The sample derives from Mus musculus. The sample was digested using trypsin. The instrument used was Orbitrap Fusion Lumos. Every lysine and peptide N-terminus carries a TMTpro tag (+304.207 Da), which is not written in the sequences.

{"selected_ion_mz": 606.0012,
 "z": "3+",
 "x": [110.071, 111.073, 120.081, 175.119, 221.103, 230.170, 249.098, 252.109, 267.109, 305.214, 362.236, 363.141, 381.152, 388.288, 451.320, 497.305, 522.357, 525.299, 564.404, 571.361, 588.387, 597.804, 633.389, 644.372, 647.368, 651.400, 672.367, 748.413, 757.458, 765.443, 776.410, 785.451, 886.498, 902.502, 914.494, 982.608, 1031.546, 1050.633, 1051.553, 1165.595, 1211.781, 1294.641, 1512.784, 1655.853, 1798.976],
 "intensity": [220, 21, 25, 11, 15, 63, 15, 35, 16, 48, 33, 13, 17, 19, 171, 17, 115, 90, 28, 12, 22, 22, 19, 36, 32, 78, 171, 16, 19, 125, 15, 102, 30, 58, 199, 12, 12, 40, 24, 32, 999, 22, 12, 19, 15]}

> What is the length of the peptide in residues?
The peptide is 10 residues long.

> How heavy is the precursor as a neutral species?
The m/z less the proton mass (1.00728), all multiplied by 3, is 1814.982 Da.

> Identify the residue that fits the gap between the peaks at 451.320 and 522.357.
A residue mass of 71.037, that of alanine (A), matches the observed gap of 71.037.

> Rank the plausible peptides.
GYFLEHNEAK - 0.99

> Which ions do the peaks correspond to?
110.07: H immonium, 111.07: H immonium isotope, 120.08: F immonium, 249.10: int. EH-H2O, 252.11: int. HN, 267.11: int. EH, 305.21: whole tag, 362.24: b1, 363.14: int. EHN-H2O, 381.15: int. EHN, 451.32: y1, 497.31: a2, 522.36: y2, 525.30: b2, 633.39: y3-H2O, 644.37: a3, 651.40: y3, 672.37: b3, 748.41: y4-NH3, 757.46: a4, 765.44: y4, 785.45: b4, 886.50: a5, 902.50: y5, 914.49: b5, 1031.55: y6, 1051.55: b6, 1165.60: b7, 1294.64: b8

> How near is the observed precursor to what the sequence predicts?
Calculation gives m/z 606.0010, hence an error of +0.3 ppm.

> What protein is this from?
Transmembrane anterior posterior transformation protein 1 (Tapt1, Q4VBD2), residues 78 to 87.

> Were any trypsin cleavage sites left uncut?
No.

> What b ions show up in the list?
b1, b2, b3, b4, b5, b6, b7 and b8.